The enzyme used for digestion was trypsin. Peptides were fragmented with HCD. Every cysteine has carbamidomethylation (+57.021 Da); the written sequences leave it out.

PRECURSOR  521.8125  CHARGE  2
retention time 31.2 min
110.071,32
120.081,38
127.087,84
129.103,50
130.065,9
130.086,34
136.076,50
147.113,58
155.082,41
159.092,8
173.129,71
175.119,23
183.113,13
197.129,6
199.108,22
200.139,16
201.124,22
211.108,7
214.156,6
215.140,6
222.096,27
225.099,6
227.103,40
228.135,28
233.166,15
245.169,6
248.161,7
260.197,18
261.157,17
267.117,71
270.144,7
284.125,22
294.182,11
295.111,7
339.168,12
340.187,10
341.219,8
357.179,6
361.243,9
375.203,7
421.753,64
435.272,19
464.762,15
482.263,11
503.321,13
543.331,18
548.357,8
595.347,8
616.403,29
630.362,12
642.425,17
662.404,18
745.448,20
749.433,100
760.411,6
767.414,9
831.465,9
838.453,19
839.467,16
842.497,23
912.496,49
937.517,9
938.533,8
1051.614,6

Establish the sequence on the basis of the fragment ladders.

The precursor, m/z 521.8125 with charge state 2+, has neutral mass 1041.610 Da.

The y-ion series, read from the C-terminus, with a start of 19.018 (water plus a proton):
y1 147.113: +128.095 = K
y2 248.161: +101.048 = T
y3 361.243: +113.082 = L/I
y5 503.321: +142.078 = a gap consistent with A + A
y6 616.403: +113.082 = L/I
y7 745.448: +129.045 = E
y8 842.497: +97.049 = P
Delta (MH+ - last y): 200.12 = a gap that may be L/I + S, or T + V (this step gives no order)

From these steps alone: [200.12]PEL[142.078]LTK. I and L are not distinguished.

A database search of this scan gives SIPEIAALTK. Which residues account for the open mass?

- SI: calculated 200.116, observed 200.12
- AA: calculated 142.074, observed 142.078
The peptide's calculated mass is 1041.607 Da.

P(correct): 99%
Explained peaks:
129.103 → y1-H2O
130.086 → y1-NH3
147.113 → y1
173.129 → a2
183.113 → b2-H2O
201.124 → b2
248.161 → y2
340.187 → int(IPE)
361.243 → y3
421.753 → y8(2+)
482.263 → int(PEIAA)
503.321 → y5
595.347 → int(PEIAAL)
616.403 → y6
745.448 → y7
842.497 → y8
Probable co-eluting peptide: GPEVQLVAHSPWLK (3+), giving b2 155.082, y2 260.197, b3 284.125, y4 543.331, y5 630.362, y7 838.453